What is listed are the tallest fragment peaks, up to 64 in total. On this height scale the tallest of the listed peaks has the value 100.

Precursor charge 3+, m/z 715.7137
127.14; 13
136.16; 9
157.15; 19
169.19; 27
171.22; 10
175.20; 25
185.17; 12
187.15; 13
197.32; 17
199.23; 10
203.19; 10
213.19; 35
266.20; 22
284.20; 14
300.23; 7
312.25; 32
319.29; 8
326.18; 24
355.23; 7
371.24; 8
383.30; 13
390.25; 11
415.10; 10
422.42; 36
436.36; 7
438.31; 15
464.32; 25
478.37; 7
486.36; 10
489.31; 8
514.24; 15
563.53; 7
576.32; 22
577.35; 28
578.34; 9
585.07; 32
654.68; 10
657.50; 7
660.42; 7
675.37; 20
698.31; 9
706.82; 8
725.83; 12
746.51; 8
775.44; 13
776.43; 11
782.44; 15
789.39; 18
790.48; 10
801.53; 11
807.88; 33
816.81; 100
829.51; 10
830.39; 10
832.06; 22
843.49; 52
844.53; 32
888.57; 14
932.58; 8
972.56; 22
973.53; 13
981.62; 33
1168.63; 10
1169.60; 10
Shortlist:
#1 AMPDVPPAPTPVEPAVSVATAK | almost certain
Modifications: none; Formula: C96H157N23O30S; Explained intensity: 39%; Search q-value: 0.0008; Specificity: one end was not made by the enzyme; Residues the ladder does not order: A1-M2, P6-T10, P11-V12, T20-K22
Fragment matches: b2-H2O at 185.17 | b2 at 203.19 | b3 at 300.23 | y3 at 319.29 | y4 at 390.25 | b4 at 415.10 | y9++ at 422.42 | y5 at 489.31 | b5 at 514.24 | y6 at 576.32 | y12++ at 585.07 | y7-H2O at 657.50 | y7 at 675.37 | y8 at 746.51 | y17++ at 816.81 | y9 at 843.49 | y9 M+1 at 844.53 | y10 at 972.56 | y10 M+1 at 973.53 | y12 at 1168.63

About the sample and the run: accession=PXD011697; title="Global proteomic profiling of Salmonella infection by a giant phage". Experimental condition: organism: Salmonella enterica serovar Typhimurium; material: cells; medium: M9CA medium with glucose. Peptides were produced with trypsin as the protease. Measurements were performed with Orbitrap Fusion Lumos as the instrument. Fragments were measured at unit resolution, so match them within 0.5 m/z.